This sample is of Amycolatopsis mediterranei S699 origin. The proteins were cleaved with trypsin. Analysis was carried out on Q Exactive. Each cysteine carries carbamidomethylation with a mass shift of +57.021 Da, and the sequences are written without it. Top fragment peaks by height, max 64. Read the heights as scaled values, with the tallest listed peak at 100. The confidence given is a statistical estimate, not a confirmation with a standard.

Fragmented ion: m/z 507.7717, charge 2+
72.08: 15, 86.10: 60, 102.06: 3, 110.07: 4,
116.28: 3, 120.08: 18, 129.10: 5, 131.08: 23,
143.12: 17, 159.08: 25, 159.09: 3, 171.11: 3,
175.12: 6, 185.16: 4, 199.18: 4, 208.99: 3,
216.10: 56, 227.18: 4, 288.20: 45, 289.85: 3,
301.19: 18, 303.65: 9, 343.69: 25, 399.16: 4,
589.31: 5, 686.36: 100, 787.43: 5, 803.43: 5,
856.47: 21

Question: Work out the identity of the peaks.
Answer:
- y1 +R, 175.12
- y2 +L, 288.20
- y4 +WD, 589.31
- y5 +P, 686.36
- y5^2+, 343.69
- y7 +GL, 856.47
- b2 +SA, 159.08
- b3 +G, 216.10
- a2, 131.08
- GL-CO internal, 143.12
- GL internal, 171.11
- PWD internal, 399.16
- L/I immonium, 86.10
- W immonium, 159.09

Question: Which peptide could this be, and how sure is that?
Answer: SAGLPWDLR
Probability correct: 0.99

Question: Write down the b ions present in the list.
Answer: b2 and b3.

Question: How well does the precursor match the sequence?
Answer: The m/z calculates to 507.7720, so the error is -0.6 ppm.

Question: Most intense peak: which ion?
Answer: The peak at m/z 686.36 belongs to y5, i.e. the last 5 residues (PWDLR), charge 1+.